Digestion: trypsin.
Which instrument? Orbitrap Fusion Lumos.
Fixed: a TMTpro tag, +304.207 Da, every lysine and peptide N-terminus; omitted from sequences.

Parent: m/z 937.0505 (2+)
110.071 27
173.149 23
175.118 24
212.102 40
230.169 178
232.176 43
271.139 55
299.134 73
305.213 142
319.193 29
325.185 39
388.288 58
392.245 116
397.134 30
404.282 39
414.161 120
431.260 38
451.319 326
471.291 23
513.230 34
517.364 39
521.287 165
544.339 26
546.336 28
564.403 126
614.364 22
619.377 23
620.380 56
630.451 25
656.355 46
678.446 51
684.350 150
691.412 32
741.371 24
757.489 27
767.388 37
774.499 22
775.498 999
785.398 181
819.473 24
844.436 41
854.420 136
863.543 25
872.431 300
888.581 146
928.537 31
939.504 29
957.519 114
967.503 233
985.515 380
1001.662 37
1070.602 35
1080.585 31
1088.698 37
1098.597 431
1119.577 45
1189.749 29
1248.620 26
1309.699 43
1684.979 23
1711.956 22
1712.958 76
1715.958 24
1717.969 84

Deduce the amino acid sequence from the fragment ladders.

The neutral mass is 1872.086 Da for the 2+ precursor at m/z 937.0505.

Series: y; read from: C-terminus; start: water plus a proton (19.018):
y1 451.319: +432.301 = K(+304.21)
y2 564.403: +113.084 = L/I
y3 678.446: +114.043 = N
y4 775.498: +97.052 = P
y5 888.581: +113.083 = L/I
y6 1001.662: +113.081 = L/I
y7 1088.698: +87.036 = S
y8 1189.749: +101.051 = T
Whole peptide (MH+) minus the last y ion: 683.34 = an unread stretch

b ladder, read from the N-terminal end, beginning with a proton (1.007):
b1 392.245: +391.238 = S with the terminal +304.21
b2 521.287: +129.042 = E
b3 684.350: +163.063 = Y
b4 785.398: +101.048 = T
b5 872.431: +87.033 = S
b6 985.515: +113.084 = L/I
b7 1098.597: +113.082 = L/I
b9 1309.699: +211.102 = tentatively N + P, order unknown
Step from the last b ion to MH+ less water: 545.38 = tentatively K(+304.21) + L/I, order unknown

The match is the peptide SEYTSLLPNLK. Its calculated mass is 1872.085 Da. Telling L from I takes more than these masses.

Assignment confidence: secure
Peak assignments:
212.10: internal-PN
305.21: intact tag
325.19: internal-LPN
392.25: b1
451.32: y1
521.29: b2
564.40: y2
656.36: a3
678.45: y3
684.35: b3
757.49: y4-H2O
767.39: b4-H2O
775.50: y4
785.40: b4
844.44: a5
854.42: b5-H2O
872.43: b5
888.58: y5
928.54: precursor-NH3²⁺
957.52: a6
967.50: b6-H2O
985.52: b6
1001.66: y6
1070.60: a7
1080.59: b7-H2O
1088.70: y7
1098.60: b7
1189.75: y8
1309.70: b9